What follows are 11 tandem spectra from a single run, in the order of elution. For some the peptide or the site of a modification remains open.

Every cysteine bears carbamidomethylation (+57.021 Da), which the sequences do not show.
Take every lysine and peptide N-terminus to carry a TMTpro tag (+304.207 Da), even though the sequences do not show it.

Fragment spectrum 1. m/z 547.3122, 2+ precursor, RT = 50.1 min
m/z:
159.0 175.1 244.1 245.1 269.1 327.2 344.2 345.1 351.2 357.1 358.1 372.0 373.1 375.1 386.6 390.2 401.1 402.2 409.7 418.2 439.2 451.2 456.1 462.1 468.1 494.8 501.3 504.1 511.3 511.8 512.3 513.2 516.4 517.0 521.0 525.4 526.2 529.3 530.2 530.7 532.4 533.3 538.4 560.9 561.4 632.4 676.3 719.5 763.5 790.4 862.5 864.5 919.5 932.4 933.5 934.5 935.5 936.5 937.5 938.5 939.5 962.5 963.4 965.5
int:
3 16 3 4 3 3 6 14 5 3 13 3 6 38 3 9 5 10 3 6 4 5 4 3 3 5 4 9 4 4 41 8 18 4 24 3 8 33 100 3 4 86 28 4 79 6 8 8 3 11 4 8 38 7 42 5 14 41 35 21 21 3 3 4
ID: LDSVAER 50%; alternatively other 50%
Matched peaks: b2 at 533.3, y5 at 561.4, b6 at 919.5, y3 at 375.1, precursor-H2O²⁺ at 538.4, y1 at 175.1, y3-NH3 at 358.1, b5 at 790.4, a1 at 390.2, b4 at 719.5, y6 at 676.3, b1 at 418.2, y3-H2O at 357.1

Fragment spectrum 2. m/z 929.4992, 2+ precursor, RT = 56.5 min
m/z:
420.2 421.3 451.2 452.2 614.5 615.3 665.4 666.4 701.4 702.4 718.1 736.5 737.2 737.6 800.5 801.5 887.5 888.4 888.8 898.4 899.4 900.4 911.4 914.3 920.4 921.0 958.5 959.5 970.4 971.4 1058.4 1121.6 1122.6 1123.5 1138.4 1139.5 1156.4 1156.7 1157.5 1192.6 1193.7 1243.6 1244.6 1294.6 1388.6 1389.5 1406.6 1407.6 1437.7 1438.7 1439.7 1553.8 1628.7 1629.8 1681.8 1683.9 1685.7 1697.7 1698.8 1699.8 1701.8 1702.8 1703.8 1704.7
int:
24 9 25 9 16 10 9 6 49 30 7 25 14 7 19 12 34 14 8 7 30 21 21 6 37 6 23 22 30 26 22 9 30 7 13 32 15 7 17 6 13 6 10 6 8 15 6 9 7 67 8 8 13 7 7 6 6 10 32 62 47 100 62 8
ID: none found

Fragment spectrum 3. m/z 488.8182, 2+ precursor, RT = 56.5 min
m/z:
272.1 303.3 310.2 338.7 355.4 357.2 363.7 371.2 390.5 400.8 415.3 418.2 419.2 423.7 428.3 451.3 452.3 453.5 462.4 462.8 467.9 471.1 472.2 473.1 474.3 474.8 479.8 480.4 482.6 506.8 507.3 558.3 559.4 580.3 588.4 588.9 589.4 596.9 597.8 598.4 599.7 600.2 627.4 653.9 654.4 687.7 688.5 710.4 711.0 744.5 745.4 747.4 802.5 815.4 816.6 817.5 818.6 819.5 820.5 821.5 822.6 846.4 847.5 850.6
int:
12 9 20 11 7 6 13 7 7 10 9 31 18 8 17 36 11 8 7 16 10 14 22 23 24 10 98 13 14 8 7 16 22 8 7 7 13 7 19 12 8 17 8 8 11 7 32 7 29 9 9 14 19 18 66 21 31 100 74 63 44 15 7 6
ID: no reliable match

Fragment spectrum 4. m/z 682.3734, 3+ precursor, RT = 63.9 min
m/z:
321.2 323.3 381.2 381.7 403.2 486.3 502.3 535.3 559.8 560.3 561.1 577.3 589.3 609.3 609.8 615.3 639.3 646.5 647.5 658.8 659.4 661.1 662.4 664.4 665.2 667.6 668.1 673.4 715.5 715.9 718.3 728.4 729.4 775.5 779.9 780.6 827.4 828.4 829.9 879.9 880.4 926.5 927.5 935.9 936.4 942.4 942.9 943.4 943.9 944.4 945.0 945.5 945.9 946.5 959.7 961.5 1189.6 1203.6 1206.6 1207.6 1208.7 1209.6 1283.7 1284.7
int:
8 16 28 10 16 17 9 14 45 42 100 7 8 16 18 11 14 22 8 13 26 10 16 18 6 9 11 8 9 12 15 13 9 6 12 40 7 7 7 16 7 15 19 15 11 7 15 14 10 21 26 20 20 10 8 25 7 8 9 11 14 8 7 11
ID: not identified

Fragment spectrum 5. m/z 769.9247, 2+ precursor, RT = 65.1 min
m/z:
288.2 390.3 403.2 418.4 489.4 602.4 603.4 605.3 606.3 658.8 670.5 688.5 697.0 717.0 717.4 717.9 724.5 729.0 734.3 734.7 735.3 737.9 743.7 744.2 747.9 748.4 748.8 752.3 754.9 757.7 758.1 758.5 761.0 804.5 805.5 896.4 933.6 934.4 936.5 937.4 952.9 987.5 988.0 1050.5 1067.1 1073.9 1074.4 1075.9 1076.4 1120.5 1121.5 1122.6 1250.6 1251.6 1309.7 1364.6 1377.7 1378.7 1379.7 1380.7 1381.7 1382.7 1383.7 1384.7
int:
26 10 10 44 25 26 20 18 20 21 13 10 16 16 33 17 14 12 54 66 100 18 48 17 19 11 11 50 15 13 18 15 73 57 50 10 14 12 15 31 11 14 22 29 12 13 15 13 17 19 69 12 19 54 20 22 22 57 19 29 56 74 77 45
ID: unassigned

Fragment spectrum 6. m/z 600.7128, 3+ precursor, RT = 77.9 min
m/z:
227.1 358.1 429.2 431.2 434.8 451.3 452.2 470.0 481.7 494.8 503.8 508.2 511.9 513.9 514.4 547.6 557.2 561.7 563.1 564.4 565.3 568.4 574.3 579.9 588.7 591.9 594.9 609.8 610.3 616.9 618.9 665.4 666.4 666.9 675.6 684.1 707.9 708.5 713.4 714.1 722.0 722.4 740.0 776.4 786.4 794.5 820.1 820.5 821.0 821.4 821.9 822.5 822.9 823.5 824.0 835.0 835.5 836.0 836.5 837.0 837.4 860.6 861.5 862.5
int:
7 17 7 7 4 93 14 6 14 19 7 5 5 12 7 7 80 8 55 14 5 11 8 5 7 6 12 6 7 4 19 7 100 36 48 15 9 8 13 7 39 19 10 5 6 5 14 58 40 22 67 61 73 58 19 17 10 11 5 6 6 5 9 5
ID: EKRPLPLPEL 65%; alternatively other 35%
Matched peaks: b9³⁺ at 557.2, b7²⁺ at 722.0, y3 at 358.1, b9²⁺ at 835.0, y9²⁺ at 684.1, b7³⁺ at 481.7, precursor-H2O³⁺ at 594.9, y5 at 568.4, b6²⁺ at 665.4, b5²⁺ at 616.9

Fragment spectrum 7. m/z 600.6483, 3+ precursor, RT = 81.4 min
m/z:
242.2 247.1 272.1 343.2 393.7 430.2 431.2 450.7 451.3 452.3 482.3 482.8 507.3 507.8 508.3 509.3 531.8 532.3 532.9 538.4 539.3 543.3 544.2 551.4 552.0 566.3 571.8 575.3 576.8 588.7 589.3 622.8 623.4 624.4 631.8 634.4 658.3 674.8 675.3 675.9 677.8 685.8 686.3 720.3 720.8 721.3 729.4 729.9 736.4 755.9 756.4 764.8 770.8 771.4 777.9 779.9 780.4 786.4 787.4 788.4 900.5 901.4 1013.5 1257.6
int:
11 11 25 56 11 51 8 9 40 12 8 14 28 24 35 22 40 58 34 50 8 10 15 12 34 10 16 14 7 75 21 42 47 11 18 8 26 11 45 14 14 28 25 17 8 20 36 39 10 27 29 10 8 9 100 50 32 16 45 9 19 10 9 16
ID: no reliable match

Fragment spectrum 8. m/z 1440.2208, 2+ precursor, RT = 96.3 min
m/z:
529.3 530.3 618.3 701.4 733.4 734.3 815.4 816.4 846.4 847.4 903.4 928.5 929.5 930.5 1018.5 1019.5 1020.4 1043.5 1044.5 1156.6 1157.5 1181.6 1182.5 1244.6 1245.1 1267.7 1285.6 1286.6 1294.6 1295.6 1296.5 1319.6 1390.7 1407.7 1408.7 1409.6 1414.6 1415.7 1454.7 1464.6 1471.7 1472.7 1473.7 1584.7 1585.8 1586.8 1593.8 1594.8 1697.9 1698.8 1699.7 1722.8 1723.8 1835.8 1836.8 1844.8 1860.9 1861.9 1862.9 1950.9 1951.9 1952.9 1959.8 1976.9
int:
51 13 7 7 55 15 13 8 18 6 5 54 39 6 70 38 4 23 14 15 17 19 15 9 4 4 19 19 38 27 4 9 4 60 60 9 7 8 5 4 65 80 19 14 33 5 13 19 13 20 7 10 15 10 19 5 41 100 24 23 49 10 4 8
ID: unassigned

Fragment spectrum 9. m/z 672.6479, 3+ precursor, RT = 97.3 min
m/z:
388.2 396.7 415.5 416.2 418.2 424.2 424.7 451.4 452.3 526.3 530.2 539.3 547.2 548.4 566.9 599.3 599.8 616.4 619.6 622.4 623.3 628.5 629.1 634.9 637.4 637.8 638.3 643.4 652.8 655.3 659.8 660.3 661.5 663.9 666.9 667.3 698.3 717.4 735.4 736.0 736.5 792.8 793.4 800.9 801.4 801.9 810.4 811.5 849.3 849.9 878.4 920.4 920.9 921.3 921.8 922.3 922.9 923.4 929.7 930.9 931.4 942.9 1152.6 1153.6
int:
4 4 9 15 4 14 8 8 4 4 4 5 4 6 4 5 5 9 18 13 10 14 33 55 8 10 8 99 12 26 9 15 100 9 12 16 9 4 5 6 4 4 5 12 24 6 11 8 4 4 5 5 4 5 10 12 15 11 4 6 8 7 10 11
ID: not identified

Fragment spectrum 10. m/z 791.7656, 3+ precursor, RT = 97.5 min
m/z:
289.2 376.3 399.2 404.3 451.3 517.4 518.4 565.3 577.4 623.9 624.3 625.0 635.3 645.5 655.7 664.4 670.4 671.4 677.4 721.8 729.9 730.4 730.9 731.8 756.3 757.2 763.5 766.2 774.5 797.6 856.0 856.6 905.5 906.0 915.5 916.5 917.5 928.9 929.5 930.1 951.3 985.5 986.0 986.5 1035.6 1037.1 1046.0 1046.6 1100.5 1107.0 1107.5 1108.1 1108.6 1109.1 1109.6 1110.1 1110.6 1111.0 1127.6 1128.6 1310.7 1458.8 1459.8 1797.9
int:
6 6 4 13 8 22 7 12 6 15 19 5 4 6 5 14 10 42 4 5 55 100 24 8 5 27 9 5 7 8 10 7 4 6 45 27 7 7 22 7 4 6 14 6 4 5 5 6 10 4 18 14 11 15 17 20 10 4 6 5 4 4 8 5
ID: VLPGEDPDAAAVLEDVFRR 80%; alternatively other 20%
Matched peaks: y13²⁺ at 729.9, b6 at 915.5, b4 or b11²⁺ at 671.4, b6 13C at 916.5, b2 at 517.4, y11²⁺ at 624.3, b8-H2O at 1109.6, y18²⁺ at 986.0, b1 at 404.3, b18²⁺ at 1100.5, y17²⁺ at 928.9, b2 13C at 518.4, b8 at 1127.6, y4²⁺ at 289.2, y4 at 577.4, a1 at 376.3, b8 13C at 1128.6, y13 at 1458.8, b10²⁺ at 635.3

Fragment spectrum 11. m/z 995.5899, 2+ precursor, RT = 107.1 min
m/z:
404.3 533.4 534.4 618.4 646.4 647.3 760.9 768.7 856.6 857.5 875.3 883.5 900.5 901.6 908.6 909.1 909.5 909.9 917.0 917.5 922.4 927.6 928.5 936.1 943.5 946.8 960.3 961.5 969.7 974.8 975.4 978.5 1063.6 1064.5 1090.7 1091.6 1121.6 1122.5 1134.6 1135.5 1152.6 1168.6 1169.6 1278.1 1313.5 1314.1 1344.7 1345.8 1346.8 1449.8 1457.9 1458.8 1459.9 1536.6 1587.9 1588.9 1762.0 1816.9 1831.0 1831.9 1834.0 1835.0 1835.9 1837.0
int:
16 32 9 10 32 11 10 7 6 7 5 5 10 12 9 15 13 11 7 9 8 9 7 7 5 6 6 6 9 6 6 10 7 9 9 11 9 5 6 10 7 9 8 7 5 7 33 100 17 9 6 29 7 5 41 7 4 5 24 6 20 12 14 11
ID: VELPLAYPLIMTGIR 90%
Matched peaks: y12 at 1344.7, b2 at 533.4, b3 at 646.4, b1 at 404.3, b6-H2O at 909.5, b3 13C at 647.3, y8 at 900.5, a3 at 618.4, b2 13C at 534.4, b6 at 927.6, b7 at 1090.7, y9 at 1063.6, y13 at 1457.9, y10 at 1134.6, b5 at 856.6, y8-NH3 at 883.5

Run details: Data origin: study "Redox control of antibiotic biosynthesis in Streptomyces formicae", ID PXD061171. Organism(s): Streptomyces formicae. Recorded for this sample: material: whole-cell biomass; medium: SFM agar; time: 5 days growth. The protease used was trypsin. Mass spectrometer: Orbitrap Eclipse. Fragmentation method: CID. Expect fragment mass errors of up to 0.5 m/z.